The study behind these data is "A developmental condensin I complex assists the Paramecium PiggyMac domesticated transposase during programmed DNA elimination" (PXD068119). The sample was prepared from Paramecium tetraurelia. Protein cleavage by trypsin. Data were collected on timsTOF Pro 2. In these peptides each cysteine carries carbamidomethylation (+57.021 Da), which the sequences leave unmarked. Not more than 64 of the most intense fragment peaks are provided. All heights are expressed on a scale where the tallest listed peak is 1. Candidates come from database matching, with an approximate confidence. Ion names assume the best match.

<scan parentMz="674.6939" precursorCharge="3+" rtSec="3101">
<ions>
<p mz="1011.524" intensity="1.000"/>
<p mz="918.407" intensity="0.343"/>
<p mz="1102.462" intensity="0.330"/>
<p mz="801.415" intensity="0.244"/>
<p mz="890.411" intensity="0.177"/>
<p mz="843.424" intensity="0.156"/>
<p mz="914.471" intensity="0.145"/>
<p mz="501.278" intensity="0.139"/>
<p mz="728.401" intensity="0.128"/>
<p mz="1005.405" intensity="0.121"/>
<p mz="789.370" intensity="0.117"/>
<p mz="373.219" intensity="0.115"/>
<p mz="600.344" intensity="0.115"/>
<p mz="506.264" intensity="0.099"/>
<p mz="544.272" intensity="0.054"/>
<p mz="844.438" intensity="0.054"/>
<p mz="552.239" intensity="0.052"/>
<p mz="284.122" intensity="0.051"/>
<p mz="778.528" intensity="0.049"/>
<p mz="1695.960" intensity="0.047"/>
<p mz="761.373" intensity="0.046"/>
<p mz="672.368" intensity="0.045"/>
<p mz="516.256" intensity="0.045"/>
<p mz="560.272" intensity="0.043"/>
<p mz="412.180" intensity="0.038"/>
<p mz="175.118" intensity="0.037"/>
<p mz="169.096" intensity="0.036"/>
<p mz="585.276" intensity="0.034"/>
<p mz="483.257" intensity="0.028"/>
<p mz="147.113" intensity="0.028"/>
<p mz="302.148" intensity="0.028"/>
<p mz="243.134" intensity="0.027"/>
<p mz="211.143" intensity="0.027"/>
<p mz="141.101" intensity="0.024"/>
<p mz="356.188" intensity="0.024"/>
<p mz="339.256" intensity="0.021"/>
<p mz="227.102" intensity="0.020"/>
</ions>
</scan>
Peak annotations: 175.118 is y_1, 373.219 is y_3, 501.278 is y_4, 600.344 is y_5, 728.401 is y_6, 843.424 is y_7, 914.471 is y_8, 1011.524 is y_9, 506.264 is y_9²⁺, 672.368 is b_6, 801.415 is b_7, 356.188 is y_3-NH3, 169.096 is b_3-H2O²⁺, 211.143 is internal PL, 227.102 is internal EP, 243.134 is internal LE, 284.122 is internal EPG, 302.148 is internal PGF, 412.180 is internal PADQ, 544.272 is internal PGFLE
Proposed peptides:
1. KEPGFLEPLPADQVQPTR	99%
Calculated mass: 2021.0582 Da; Error: +0.8 ppm; Share of listed intensity explained: 62%; Bonds covered: 10 of 17; Taxon: Paramecium tetraurelia; Stretches of unproven order: K1-L6, P8-L9, P16-T17